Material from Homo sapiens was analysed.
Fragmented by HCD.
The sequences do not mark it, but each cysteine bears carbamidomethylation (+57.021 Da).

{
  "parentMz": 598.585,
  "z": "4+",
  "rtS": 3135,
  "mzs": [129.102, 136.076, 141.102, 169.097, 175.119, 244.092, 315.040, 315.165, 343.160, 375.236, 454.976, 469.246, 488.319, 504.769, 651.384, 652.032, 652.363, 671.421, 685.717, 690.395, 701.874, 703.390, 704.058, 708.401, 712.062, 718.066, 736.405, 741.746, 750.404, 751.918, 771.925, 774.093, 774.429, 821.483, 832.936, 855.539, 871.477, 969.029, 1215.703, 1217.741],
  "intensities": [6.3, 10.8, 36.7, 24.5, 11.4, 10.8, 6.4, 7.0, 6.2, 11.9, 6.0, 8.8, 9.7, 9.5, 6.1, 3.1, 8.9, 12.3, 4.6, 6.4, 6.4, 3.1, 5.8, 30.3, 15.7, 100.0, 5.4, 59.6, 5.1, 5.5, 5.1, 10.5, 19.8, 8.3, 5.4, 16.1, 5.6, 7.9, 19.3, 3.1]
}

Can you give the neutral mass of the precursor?
2390.311 Da; that is (m/z − 1.00728) times 4.

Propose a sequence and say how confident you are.
APAPTPAERREPPSLLGYLSLR (prob. 99%)

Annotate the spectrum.
718.066 -> y19^3+; 741.746 -> y20^3+; 141.102 -> a2; 708.401 -> y6; 169.097 -> b2; 774.429 -> y21^3+ iso1; 1215.703 -> y11; 375.236 -> y3; 175.119 -> y1; 136.076 -> imm Y; 774.093 -> y21^3+; 488.319 -> y4; 821.483 -> y7; 969.029 -> y17-NH3^2+; 690.395 -> y6-H2O; 651.384 -> y5; 685.717 -> y18^3+; 652.032 -> y17^3+

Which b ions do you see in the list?
b2.

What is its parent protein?
Zinc finger protein 219 (ZNF219, Q9P2Y4), residues 364 to 385.

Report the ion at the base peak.
The identity of the m/z 718.066 peak is y19^3+: the last 19 residues (PTPAERREPPSLLGYLSLR), charge 3+.

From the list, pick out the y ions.
y1, y3, y4, y5, y6, y7, y11, y17, y18, y19, y20 and y21.